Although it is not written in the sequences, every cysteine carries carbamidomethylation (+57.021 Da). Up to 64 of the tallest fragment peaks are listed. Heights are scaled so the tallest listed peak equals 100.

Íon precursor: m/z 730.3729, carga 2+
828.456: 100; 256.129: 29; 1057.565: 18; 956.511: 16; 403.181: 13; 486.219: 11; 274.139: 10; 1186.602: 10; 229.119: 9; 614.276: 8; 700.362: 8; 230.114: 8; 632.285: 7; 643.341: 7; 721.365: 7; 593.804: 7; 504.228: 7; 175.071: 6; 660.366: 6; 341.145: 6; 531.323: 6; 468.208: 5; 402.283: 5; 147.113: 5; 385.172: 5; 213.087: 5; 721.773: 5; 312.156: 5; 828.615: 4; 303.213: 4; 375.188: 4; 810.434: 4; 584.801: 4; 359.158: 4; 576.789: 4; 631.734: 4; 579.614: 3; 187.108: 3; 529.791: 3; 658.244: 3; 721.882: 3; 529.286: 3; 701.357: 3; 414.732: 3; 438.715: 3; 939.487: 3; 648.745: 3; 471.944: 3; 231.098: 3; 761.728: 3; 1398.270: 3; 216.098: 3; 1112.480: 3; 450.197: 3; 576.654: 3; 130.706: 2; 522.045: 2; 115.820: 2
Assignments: 147.11 is y1 +K; 303.21 is y2 +R; 402.28 is y3 +V; 531.32 is y4 +E; 660.37 is y5 +E; 828.46 is y7 +PA; 414.73 is y7²⁺; 956.51 is y8 +Q; 1057.57 is y9 +T; 529.29 is y9²⁺; 1186.60 is y10 +E; 593.80 is y10²⁺; 643.34 is y11²⁺ +V; 175.07 is b2 +SS; 274.14 is b3 +V; 403.18 is b4 +E; 504.23 is b5 +T; 632.29 is b6 +Q; 810.43 is y7-H2O; 939.49 is y8-NH3; 584.80 is y10-H2O²⁺; 256.13 is b3-H2O; 385.17 is b4-H2O; 486.22 is b5-H2O; 614.28 is b6-H2O; 375.19 is a4; 721.37 is precursor-H2O²⁺; 187.11 is internal SV; 213.09 is internal ET-H2O; 229.12 is internal VE; 230.11 is internal TQ; 231.10 is internal ET; 341.15 is internal ETQ-H2O; 359.16 is internal ETQ; 529.79 is y9²⁺ isotope
Peptide matches: {"SSVETQPAEEVRK": "99%"}
Elemental formula: C60H102N18O24 | Calculated mass: 1458.7314 Da | Error: -0.1 ppm | Cleavages seen: 10 of 12 | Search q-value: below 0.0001 | Residues the ladder does not order: P7-A8

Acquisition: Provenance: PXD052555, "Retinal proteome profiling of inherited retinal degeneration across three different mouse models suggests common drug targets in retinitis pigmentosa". This sample is of Mus musculus origin. The enzyme used for digestion was trypsin. These are HCD spectra acquired on Q Exactive.